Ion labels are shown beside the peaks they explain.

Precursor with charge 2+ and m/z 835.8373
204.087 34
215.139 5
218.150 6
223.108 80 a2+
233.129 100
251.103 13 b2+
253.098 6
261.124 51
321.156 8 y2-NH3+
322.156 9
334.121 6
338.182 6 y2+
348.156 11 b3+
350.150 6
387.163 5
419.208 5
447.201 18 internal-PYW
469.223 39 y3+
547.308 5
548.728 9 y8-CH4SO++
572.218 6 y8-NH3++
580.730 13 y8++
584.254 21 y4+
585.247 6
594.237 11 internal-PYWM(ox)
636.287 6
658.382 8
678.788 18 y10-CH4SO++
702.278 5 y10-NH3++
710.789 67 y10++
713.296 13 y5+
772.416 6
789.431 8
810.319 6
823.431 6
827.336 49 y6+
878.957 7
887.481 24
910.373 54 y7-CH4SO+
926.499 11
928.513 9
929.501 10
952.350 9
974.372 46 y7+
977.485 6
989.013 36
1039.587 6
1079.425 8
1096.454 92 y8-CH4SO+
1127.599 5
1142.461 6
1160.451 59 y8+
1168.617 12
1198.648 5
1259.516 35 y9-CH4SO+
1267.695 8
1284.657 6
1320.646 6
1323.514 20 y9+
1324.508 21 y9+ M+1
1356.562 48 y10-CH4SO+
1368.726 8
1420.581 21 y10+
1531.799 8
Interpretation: SYPYWM(ox)NEDMYR 0.99
Modifications: oxidation on M6; Explained intensity: 62%; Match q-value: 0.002; Protein match: Basic juvenile hormone-suppressible protein 1 (LOC113509921, A0A6J1WF64); Residues: 251-262; Taxon: Galleria mellonella; Precursor neutral mass: 1669.660 Da; Order not fixed by the main ion series: S1-Y2, Y11-R12

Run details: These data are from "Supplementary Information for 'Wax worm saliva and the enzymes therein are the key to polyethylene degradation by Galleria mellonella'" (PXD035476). The sample under study is from Galleria mellonella. The study asks whether wax worm (Galleria mellonella larva) saliva and its enzymes oxidize and depolymerize polyethylene. Saliva proteins were profiled by shotgun proteomics, and fractions from size exclusion and ion exchange chromatography were analysed to narrow down candidate oxidases. Sample conditions: material: saliva; time: larva; medium: beeswax. Digestion: trypsin. Instrument = Q Exactive HF.